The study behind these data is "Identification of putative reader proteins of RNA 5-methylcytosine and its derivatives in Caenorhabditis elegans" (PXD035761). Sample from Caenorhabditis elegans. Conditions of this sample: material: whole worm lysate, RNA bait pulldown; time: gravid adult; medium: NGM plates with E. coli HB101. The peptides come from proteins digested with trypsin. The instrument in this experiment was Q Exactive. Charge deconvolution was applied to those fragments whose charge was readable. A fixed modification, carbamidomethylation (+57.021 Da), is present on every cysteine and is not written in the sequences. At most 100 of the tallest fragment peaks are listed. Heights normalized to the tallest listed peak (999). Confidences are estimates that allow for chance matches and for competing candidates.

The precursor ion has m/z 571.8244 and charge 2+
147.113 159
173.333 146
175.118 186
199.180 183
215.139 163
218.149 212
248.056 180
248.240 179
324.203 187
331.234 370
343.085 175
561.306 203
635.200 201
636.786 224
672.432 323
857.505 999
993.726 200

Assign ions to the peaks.
147.113 y1 +K | 218.149 y2 +A | 331.234 y3 +L | 672.432 y6 +LEV | 857.505 y8 +NA

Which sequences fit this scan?
DGINALEVLAK, confident

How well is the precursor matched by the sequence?
The calculated m/z equals 571.8244; accordingly, the error equals 0.0 ppm.